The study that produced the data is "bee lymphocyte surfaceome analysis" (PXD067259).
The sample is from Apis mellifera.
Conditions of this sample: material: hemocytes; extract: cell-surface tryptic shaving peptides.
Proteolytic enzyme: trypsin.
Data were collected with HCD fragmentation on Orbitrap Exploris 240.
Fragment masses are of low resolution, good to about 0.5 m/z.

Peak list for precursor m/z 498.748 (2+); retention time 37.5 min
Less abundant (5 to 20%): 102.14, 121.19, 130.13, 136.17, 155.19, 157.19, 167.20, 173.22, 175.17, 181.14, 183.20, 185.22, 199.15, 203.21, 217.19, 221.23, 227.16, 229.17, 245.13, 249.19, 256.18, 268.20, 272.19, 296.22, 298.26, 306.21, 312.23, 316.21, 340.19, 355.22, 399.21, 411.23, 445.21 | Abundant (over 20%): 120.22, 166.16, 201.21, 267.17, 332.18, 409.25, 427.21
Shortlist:
* EDLSLATTF | 0.99
Formula: C44H69N9O17 | Calculated monoisotopic mass: 995.4811 Da | Bonds covered: 4 of 8 | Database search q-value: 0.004 | Source protein: Protein disulfide-isomerase (LOC409911, A0A7M7TFL1) | Location: 160-168 | Observed mass: 995.481 Da | Termini: one end was not made by the enzyme
Peak annotations: 102.14 -> a1 | 120.22 -> imm F | 166.16 -> y1 | 217.19 -> a2 | 227.16 -> b2-H2O | 245.13 -> b2 | 249.19 -> y2-H2O | 267.17 -> y2 | 340.19 -> b3-H2O | 427.21 -> b4-H2O | 445.21 -> b4